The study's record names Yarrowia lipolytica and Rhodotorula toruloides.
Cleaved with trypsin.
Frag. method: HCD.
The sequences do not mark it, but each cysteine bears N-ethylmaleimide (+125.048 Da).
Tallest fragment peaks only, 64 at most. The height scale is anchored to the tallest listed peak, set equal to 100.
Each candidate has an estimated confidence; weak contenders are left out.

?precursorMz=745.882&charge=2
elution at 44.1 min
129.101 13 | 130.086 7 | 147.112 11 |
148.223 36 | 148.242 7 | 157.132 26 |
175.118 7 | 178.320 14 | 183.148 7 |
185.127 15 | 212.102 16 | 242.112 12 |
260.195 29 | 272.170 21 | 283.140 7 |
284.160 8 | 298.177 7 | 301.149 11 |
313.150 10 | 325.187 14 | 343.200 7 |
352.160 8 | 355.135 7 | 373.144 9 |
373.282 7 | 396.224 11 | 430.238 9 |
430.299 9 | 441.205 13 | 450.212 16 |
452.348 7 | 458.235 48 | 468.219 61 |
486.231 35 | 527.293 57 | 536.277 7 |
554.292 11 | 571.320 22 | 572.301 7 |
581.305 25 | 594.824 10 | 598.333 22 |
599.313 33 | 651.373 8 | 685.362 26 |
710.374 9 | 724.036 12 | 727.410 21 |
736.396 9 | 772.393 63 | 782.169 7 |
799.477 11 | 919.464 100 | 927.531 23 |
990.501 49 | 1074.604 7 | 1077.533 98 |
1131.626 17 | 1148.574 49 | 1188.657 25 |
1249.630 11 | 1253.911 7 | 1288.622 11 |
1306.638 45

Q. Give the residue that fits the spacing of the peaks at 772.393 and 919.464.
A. The residue matching the gap of 147.071 is phenylalanine (F), residue mass 147.068.

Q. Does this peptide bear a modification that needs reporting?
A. Nope.

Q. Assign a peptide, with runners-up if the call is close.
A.
- AIGTASAFSSAPGTPR - 99%

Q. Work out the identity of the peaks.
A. 175.12 [y1 +R], 272.17 [y2 +P], 430.24 [y4 +GT], 527.29 [y5 +P], 598.33 [y6 +A], 685.36 [y7 +S], 772.39 [y8 +S], 919.46 [y9 +F], 990.50 [y10 +A], 1077.53 [y11 +S], 1148.57 [y12 +A], 1249.63 [y13 +T], 1306.64 [y14 +G], 710.37 [y15++ +I], 185.13 [b2 +AI], 343.20 [b4 +GT], 572.30 [b7 +ASA], 581.31 [y6-NH3], 1288.62 [y14-H2O], 325.19 [b4-H2O], 396.22 [b5-H2O], 554.29 [b7-H2O], 157.13 [a2], 313.15 [internal SAPG]